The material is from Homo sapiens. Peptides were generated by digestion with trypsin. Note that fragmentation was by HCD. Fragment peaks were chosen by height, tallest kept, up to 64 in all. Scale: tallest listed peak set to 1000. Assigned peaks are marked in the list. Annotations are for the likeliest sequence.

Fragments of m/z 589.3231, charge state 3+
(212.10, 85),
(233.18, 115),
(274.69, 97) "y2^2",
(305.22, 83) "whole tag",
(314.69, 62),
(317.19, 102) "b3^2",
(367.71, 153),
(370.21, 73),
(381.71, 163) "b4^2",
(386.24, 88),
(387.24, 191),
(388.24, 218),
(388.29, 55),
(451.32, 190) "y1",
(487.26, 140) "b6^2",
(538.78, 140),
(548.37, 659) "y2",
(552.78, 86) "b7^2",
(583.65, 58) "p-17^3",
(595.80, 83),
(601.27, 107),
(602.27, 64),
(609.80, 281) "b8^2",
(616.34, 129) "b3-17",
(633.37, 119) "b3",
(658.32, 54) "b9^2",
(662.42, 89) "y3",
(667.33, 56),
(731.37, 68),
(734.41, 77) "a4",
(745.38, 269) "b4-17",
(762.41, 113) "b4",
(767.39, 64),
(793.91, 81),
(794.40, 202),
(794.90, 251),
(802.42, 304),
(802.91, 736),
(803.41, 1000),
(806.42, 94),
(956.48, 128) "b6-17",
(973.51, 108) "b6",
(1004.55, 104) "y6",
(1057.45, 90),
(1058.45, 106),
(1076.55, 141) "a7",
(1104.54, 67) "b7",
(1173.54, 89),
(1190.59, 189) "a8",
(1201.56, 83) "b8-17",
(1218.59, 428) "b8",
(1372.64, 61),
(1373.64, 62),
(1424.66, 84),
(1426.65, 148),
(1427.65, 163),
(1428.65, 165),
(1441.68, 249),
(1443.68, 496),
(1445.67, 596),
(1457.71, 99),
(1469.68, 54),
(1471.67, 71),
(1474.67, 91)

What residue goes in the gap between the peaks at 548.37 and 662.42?
The gap equals 114.05 and corresponds to asparagine (N), which has a residue mass of 114.04.

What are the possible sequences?
[TMTpro]-GRDEPNMNPK[TMTpro]
Posterior probability: 0.99